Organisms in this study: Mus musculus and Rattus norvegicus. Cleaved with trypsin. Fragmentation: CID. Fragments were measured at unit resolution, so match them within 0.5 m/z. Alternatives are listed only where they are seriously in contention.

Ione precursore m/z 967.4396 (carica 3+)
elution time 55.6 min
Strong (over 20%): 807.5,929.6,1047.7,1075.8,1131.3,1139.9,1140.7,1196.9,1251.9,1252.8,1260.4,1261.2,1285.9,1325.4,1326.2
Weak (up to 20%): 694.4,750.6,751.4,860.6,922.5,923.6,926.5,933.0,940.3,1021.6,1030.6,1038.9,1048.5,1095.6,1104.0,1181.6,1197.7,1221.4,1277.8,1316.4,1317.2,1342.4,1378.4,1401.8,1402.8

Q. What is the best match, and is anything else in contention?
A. NHEQLEGNERYEGYC(+57.02)VDLAYEIAK, 99%

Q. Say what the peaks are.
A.
694.4 y6
750.6 b12++
807.5 y7
860.6 b14++
922.5 y8
929.6 y23+++
940.3 b15++
1021.6 y9
1047.7 b17++
1075.8 y18++
1104.0 b18++
1139.9 b19++ or y19++
1181.6 y10
1196.9 y20++
1221.4 b20++
1260.4 y21++
1285.9 b21++
1325.4 y22++
1342.4 b22++
1401.8 y12
1402.8 y12 iso1

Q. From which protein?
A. Glutamate receptor 3 (Gria3, Q9Z2W9, Mus musculus), residues 435 to 458 (other genes whose proteins hold it: 1).

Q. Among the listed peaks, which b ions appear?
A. b12, b14, b15, b17, b18, b20, b21 and b22.

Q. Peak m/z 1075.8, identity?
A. For m/z 1075.8, the assignment is y18++: the last 18 residues (GNERYEGYCVDLAYEIAK), charge 2+.

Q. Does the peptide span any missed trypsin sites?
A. The peptide has 1, after R10.